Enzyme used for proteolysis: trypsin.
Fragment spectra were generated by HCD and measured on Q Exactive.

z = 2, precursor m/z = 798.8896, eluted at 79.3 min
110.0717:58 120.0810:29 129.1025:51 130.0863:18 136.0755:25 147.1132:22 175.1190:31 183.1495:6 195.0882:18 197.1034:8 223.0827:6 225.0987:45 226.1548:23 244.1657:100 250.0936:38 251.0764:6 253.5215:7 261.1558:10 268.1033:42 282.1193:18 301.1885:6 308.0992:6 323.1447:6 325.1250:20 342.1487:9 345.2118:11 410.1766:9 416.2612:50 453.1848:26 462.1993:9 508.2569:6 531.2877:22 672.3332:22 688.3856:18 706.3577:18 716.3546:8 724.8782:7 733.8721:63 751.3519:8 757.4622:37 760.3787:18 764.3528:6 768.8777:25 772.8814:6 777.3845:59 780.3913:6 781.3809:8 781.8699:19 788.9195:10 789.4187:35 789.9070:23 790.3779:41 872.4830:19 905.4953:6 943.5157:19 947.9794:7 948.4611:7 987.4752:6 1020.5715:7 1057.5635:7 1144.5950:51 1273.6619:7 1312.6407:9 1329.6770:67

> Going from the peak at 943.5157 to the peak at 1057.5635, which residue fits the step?
Here the gap is 114.0478, a match for asparagine (N) with its residue mass of 114.0429.

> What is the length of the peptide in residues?
It contains 14 residues.

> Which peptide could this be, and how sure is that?
  [+43.0058]-SHGQSNADLIDQLR | fairly confident, 85%

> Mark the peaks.
110.0717: imm. H
175.1190: y1
195.0882: internal HG
250.0936: b2-H2O
268.1033: b2
323.1447: internal HGQ
325.1250: b3
410.1766: internal HGQS
416.2612: y3
453.1848: b4
531.2877: y4
733.8721: y13++
757.4622: y6
790.3779: precursor-NH3++
872.4830: y7
943.5157: y8
1057.5635: y9
1144.5950: y10
1312.6407: y12-NH3
1329.6770: y12